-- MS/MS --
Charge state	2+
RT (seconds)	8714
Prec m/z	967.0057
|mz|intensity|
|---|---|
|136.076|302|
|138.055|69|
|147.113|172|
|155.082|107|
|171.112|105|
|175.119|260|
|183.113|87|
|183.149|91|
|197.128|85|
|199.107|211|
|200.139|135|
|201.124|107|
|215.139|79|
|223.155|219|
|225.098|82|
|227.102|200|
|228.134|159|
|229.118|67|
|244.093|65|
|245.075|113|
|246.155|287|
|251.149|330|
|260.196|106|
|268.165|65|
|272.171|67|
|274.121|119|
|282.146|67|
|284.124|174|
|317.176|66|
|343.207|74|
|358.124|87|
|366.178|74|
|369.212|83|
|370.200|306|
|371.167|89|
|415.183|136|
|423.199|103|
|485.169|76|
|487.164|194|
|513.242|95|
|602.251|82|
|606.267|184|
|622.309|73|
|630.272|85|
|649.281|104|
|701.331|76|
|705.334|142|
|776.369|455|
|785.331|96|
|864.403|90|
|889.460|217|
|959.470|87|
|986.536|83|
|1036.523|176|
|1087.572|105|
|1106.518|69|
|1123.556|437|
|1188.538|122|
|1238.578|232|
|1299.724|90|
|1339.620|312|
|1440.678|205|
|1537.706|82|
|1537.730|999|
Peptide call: HLHSFYDTLFGQNLLK (confidence 90%)
Modifications: none; Formula: C91H133N23O24; Monoisotopic mass: 1931.9894 Da; Error: +3.9 ppm; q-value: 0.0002; Neutral mass: 1931.997 Da
Fragment assignments: 147.113 y1 +K, 260.196 y2 +L, 251.149 b2 +HL, 622.309 b5 +HSF, 889.460 y15-H2O^2, 370.200 b3-H2O, 223.155 a2, 136.076 Imm-Y

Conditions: The origin of the sample is Schistosoma mansoni. The sample: material: male posterior third (back end); time: adult, 45 days after mouse infection; sex: male. Proteins were cut into peptides with trypsin.